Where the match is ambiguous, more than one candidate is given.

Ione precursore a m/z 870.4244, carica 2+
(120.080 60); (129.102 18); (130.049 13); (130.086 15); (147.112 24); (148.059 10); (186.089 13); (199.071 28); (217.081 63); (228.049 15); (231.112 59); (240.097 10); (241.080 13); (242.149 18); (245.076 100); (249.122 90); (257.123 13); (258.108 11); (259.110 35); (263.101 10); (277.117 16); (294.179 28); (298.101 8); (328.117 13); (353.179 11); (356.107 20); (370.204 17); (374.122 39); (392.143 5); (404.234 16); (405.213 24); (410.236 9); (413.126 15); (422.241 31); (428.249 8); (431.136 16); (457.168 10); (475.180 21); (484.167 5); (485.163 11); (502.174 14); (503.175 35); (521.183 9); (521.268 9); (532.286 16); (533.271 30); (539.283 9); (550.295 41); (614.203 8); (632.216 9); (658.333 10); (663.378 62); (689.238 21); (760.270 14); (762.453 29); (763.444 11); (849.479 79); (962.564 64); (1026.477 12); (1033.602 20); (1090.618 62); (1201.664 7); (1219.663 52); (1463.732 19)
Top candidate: EFN(deam)EEGALSVLQQFK (prob. 99%)
Modifications: deamidation on N3 | Monoisotopic mass: 1738.8414 Da | Precursor mass error: -4.1 ppm | Bond coverage: 13 of 14 | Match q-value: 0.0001 | Source protein: Heterogeneous nuclear ribonucleoprotein Q (Hnrnpr, Q8VHM5) | Residues whose order the peaks leave open: E1-F2
Fragment assignments: immonium F (120.080), y1-H2O (129.102), y1-NH3 (130.086), y1 (147.112), internal N(deam)E-CO (217.081), internal EGA-H2O (240.097), internal LQ (242.149), internal N(deam)E (245.076), a2 (249.122), internal QQ (257.123), internal EGA (258.108), b2-H2O (259.110), internal FN(deam) (263.101), b2 (277.117), y2 (294.179), internal LQQ (370.204), b3 (392.143), y3-NH3 (405.213), y3 (422.241), internal SVLQ (428.249), internal N(deam)EEG (431.136), b4-H2O (503.175), b4 (521.183), y4-H2O (532.286), y4-NH3 (533.271), y4 (550.295), b5-H2O (632.216), y5 (663.378), b6-H2O (689.238), b7-H2O (760.270), y6 (762.453), y7 (849.479), y8 (962.564), y9 (1033.602), y10 (1090.618), y11-H2O (1201.664), y11 (1219.663), y13 (1463.732)

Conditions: Organism(s): Mus musculus. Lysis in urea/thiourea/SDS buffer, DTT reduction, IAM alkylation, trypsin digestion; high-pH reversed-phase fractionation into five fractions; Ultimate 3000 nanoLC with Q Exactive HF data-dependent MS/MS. The sample: material: male germ cells; fraction: fraction 1. Digested with trypsin. The peptide ions were fragmented by HCD; the mass spectrometer was Q Exactive HF.